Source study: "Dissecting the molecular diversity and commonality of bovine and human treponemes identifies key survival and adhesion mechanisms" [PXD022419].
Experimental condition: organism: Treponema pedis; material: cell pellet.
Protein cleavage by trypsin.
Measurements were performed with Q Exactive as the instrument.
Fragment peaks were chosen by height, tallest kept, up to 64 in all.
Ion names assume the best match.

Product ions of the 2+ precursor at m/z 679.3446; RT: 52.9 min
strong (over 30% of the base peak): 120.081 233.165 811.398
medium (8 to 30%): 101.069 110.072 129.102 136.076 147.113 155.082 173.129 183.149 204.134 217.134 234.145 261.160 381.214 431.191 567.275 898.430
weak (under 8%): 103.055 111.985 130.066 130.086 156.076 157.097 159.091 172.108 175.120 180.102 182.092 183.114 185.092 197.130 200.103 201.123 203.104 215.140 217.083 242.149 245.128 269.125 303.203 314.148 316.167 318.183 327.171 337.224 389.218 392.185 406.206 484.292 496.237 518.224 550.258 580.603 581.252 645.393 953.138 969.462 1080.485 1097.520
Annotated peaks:
147.113,y1 +K
234.145,y2 +S
381.214,y3 +F
496.237,y4 +D
567.275,y5 +A
811.398,y7 +PF
406.206,y7^2
898.430,y8 +S
969.462,y9 +A
1097.520,y10 +Q
261.160,b2 +FI
389.218,b3 +Q
129.102,y1-H2O
130.086,y1-NH3
233.165,a2
157.097,SP-CO internal
172.108,QA-CO internal
185.092,SP internal
200.103,QA internal
217.134,PF-CO internal
242.149,IQ internal
245.128,PF internal
316.167,PFA internal
431.191,PFAD internal
101.069,imm. Q
120.081,imm. F
Best candidate: FIQASPFADFSK (99%)
Mods: none
Calculated monoisotopic mass: 1356.6714 Da
Error: +2.4 ppm
Matched intensity: 69%
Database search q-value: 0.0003
Protein: Hemin-binding protein B (hbpB, S5ZS42)
Residues: 210-221
Measured neutral mass: 1356.675 Da
Order taken from the database: F1-I2, P6-F7